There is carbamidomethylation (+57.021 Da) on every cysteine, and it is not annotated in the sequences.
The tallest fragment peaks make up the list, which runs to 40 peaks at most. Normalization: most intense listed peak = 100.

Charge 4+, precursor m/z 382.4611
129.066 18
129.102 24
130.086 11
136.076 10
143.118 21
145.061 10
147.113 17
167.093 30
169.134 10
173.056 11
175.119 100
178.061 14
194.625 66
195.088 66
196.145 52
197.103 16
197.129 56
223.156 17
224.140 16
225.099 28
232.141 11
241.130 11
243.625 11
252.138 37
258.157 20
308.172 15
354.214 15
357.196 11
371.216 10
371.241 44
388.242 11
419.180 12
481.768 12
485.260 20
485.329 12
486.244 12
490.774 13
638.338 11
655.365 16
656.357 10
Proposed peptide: QIVSHGHIAVN[-17.0265]GRR
Chance of being right: 35%
Neutral mass: 1525.815 Da
Fragment matches: 130.086 [y3+++]; 175.119 [y1]; 194.625 [y3++]; 224.140 [b2-H2O]; 308.172 [internal GHI]; 371.216 [y3-NH3]; 388.242 [y3]; 419.180 [internal SHGH]; 481.768 [y9++]; 485.260 [y4]; 638.338 [y6-NH3]; 655.365 [y6]

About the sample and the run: The sample was sourced from Fusobacterium nucleatum subsp. nucleatum ATCC 23726. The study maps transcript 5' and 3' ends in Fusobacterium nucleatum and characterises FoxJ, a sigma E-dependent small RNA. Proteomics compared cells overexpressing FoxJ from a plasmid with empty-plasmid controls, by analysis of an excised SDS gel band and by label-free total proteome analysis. Sample details: strain: ATCC 23726; material: cells; genome: NZ_CP028109.1. Proteins were proteolysed with trypsin. Setup: Orbitrap Fusion, HCD.